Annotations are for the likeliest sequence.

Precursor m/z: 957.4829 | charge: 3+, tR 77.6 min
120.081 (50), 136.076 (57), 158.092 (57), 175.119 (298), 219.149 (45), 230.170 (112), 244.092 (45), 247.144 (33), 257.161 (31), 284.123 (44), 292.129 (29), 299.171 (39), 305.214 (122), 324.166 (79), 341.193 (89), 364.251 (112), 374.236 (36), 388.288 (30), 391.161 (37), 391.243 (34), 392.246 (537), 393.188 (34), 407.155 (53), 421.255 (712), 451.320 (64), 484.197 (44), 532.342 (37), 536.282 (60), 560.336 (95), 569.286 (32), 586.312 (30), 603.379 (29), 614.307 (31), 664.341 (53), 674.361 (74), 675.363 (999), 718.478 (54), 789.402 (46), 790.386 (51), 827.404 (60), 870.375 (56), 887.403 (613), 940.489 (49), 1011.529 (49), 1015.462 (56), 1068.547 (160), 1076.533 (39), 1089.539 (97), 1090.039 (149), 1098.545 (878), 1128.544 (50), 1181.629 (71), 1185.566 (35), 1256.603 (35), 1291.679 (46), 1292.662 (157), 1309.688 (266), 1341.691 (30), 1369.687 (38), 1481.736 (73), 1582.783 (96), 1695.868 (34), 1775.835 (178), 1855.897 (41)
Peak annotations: b4 at 675.363, y19^2+ at 1098.545, y3 at 421.255, b1 at 392.246, y1 at 175.119, y11 at 1309.688, y9 at 1068.547, y11-17 at 1292.662, y19-17^2+ at 1090.039, intact tag at 305.214, a1 at 364.251, y19-18^2+ at 1089.539, y14 at 1582.783, b3 at 560.336, int(PSR) at 341.193, y13 at 1481.736, y10 at 1181.629, y4 at 536.282, y6 at 827.404, imm(Y) at 136.076, y1-17 at 158.092, int(YQD) at 407.155, y5 at 664.341, imm(F) at 120.081, y7 at 940.489, y8 at 1011.529, y11-18 at 1291.679, int(FV-28) at 219.149, int(DQ) at 244.092, int(PAD) at 284.123, y16 at 1855.897, int(QLG) at 299.171, int(QDF) at 391.161, a3 at 532.342, y15 at 1695.868, int(FV) at 247.144, y2-17 at 257.161, int(PSRC[+57.0215]I) at 614.307, int(YQ) at 292.129
Peptide call: [+304.2071]-SPADPSRC[+57.0215]ITGDQLGALYQDFVR, almost certain, 99%
PTMs: a TMTpro tag on the N-terminus and carbamidomethylation on C8; Molecular formula: C118[13C]7H197N33[15N]2O40S; Precursor mass error: -2.9 ppm; Share of listed intensity explained: 76%; Bonds covered: 17 of 22; Species: Rattus norvegicus; Observed mass: 2869.427 Da; Residues whose order the peaks leave open: P2-A3, P5-R7, G11-D12, F21-V22

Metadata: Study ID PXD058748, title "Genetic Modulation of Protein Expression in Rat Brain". This one is from Rattus norvegicus. Sample conditions: material: whole brain. Proteins were cut into peptides with trypsin. Mass spectrometer Orbitrap Fusion, fragmentation HCD.